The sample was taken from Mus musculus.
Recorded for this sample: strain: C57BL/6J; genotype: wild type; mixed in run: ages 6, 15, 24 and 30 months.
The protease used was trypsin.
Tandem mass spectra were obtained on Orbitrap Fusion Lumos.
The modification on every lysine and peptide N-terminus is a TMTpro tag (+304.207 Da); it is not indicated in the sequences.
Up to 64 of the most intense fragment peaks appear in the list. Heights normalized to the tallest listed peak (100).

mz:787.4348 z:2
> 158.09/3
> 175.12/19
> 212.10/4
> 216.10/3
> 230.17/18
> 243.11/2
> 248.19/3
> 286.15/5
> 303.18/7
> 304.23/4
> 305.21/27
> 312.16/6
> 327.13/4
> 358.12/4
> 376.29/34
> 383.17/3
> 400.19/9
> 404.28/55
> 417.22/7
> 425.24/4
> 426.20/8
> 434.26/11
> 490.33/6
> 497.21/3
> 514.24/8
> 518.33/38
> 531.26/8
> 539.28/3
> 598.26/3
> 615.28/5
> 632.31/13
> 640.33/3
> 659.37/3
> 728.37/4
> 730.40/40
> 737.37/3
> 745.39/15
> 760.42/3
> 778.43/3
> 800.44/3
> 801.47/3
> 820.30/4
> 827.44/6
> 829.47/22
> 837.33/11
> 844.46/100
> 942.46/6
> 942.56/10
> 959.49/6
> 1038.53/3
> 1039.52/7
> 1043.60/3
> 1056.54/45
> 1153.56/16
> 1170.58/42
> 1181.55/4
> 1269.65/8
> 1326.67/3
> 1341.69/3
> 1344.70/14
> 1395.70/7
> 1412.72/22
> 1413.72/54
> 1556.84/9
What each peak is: {"158.09": "y1-NH3", "175.12": "y1", "212.10": "internal-NP", "216.10": "internal-TN", "243.11": "internal-NQ", "286.15": "y2-NH3", "303.18": "y2", "305.21": "cleaved tag", "312.16": "internal-PDV", "327.13": "internal-NPD", "376.29": "a1", "400.19": "y3-NH3", "404.28": "b1", "417.22": "y3", "425.24": "internal-PDVL", "426.20": "internal-NPDV", "490.33": "a2", "514.24": "y4-NH3", "518.33": "b2", "531.26": "y4", "615.28": "y5-NH3", "632.31": "y5", "640.33": "internal-PDVLTN", "728.37": "y6-NH3", "730.40": "b4", "745.39": "y6", "778.43": "precursor-H2O^2", "801.47": "a5", "827.44": "y7-NH3", "829.47": "b5", "844.46": "y7", "942.46": "y8-NH3", "942.56": "b6", "959.49": "y8", "1038.53": "y9-H2O", "1039.52": "y9-NH3", "1043.60": "b7", "1056.54": "y9", "1153.56": "y10-NH3", "1170.58": "y10"}
Interpretation: VNPDVLTNNQR
Estimated confidence: firm
Monoisotopic mass: 1572.8545 Da
Mass error: +0.4 ppm
Intensity explained: 75%
Bond coverage: 10 of 10
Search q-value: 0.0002
Source protein: Sciellin (Scel, Q9EQG3)
Protein positions: 428-438
Observed mass: 1572.855 Da
Stretches of unproven order: none